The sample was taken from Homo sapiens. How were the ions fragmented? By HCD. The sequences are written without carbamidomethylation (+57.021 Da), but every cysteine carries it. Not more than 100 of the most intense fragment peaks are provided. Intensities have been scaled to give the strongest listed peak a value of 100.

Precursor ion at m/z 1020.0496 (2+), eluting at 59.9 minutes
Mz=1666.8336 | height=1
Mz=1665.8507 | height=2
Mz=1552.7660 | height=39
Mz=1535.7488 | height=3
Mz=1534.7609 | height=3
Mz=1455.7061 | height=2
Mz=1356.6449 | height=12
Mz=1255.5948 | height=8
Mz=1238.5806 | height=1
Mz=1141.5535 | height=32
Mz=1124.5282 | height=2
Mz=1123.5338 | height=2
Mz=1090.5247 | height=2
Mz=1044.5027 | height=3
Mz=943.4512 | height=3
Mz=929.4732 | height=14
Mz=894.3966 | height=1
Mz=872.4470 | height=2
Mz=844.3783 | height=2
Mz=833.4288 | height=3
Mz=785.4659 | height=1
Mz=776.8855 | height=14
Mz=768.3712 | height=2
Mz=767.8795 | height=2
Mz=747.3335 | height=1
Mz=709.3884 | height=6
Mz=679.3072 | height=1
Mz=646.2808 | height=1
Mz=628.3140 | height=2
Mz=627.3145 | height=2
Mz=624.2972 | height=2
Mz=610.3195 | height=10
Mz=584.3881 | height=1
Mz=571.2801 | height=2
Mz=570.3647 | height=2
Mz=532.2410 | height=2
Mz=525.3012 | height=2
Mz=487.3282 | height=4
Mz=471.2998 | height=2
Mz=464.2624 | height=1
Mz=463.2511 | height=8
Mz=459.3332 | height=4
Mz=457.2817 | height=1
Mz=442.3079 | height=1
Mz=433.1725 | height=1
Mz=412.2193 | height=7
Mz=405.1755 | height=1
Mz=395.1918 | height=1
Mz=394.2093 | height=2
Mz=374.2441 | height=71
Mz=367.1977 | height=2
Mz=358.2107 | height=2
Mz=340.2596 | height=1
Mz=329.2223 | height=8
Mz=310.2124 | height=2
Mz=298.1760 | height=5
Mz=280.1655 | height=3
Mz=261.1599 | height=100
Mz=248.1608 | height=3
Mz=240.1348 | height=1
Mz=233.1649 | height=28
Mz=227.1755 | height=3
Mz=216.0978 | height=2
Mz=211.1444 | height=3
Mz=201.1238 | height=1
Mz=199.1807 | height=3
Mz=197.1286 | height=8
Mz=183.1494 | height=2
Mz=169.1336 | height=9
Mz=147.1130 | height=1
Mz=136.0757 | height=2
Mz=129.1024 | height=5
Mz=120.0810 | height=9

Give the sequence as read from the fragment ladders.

The 2+ precursor at m/z 1020.0496 corresponds to a neutral mass of 2038.085 Da.

The y series goes from the C-terminus, and its starting value is water plus a proton (19.018):
y1 147.1130: +128.0952 = K
y2 248.1608: +101.0478 = T
y4 463.2511: +215.0903 = perhaps N + T, or Q + S (order unknown)
y5 610.3195: +147.0684 = F
y6 709.3884: +99.0689 = V
y7 872.4470: +163.0586 = Y
y8 929.4732: +57.0262 = G
y9 1044.5027: +115.0295 = D
y10 1141.5535: +97.0508 = P
y11 1255.5948: +114.0413 = N
y12 1356.6449: +101.0501 = T
y13 1455.7061: +99.0612 = V
y14 1552.7660: +97.0599 = P
y15 1665.8507: +113.0847 = L/I
What is left from the last y ion to MH+: 373.24 = residues not identified by this step

From a start of one proton (1.007), the b ions read from the N-terminal end:
b2 261.1599: +260.1526 = perhaps F + L/I (order unknown)
b3 374.2441: +113.0842 = L/I
b4 487.3282: +113.0841 = L/I

Combined: {260.1526}LLPVTNPDGYVF{215.0903}TK. These steps give only the mass of each gap. Read L as L or I.

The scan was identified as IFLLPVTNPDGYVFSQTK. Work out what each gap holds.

260.1526 Da is IF, whose residues add up to 260.152.
215.0903 Da is SQ, whose residues add up to 215.091.
Peptide mass: 2038.078 Da (calculated).

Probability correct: 0.99
Assigned peaks: 147.1130 is y1, 248.1608 is y2, 463.2511 is y4, 610.3195 is y5, 709.3884 is y6, 872.4470 is y7, 929.4732 is y8, 1044.5027 is y9, 1141.5535 is y10, 571.2801 is y10^2+, 1255.5948 is y11, 1356.6449 is y12, 1455.7061 is y13, 1552.7660 is y14, 776.8855 is y14^2+, 1665.8507 is y15, 833.4288 is y15^2+, 261.1599 is b2, 374.2441 is b3, 487.3282 is b4, 129.1024 is y1-H2O, 358.2107 is y3-H2O, 1123.5338 is y10-H2O, 1124.5282 is y10-NH3, 1238.5806 is y11-NH3, 1534.7609 is y14-H2O, 1535.7488 is y14-NH3, 767.8795 is y14-H2O^2+, 768.3712 is y14-NH3^2+, 233.1649 is a2, 459.3332 is a4, 169.1336 is PV-CO internal, 183.1494 is LP-CO internal, 197.1286 is PV internal, 199.1807 is LL-CO internal, 201.1238 is VT internal, 211.1444 is LP internal, 216.0978 is TN internal, 227.1755 is LL internal, 280.1655 is PVT-H2O internal, 298.1760 is PVT internal, 310.2124 is LPV internal, 412.2193 is PVTN internal, 433.1725 is PDGY internal, 471.2998 is FLLP internal, 532.2410 is PDGYV internal, 624.2972 is PVTNPD internal, 679.3072 is PDGYVF internal, 120.0810 is immonium F, 136.0757 is immonium Y